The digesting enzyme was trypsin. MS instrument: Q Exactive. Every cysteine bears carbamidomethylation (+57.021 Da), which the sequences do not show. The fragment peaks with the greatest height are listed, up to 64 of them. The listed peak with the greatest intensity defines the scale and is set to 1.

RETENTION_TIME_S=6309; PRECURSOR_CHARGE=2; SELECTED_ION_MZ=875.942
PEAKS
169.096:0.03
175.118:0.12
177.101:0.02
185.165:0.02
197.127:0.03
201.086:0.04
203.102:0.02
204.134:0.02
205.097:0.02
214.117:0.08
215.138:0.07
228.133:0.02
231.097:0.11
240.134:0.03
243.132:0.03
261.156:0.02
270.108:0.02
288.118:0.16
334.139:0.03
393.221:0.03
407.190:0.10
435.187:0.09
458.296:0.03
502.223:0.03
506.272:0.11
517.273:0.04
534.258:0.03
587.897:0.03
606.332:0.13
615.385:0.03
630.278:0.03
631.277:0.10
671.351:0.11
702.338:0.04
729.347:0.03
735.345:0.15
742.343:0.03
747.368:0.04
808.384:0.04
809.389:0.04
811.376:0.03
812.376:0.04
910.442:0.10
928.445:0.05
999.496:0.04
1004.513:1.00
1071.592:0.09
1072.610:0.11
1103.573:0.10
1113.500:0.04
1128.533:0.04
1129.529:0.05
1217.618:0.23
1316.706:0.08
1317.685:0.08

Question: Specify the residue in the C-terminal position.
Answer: Arginine [R].

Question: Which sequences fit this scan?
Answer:
- TEGFVNVPVSDNVAFR (prob. 99%)

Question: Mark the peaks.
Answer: 175.118 y1, 393.221 y3, 606.332 y5, 808.384 y7, 1004.513 y9, 1103.573 y10, 1217.618 y11, 1316.706 y12, 231.097 b2, 288.118 b3, 435.187 b4, 534.258 b5, 747.368 b7, 270.108 b3-18, 630.278 b6-18, 631.277 b6-17, 729.347 b7-18, 1128.533 b11-17, 203.102 a2, 407.190 a4, 177.101 internal GF-28, 197.127 internal VP, 205.097 internal GF, 214.117 internal VN, 334.139 internal EGF, 1129.529 b11-17 isotope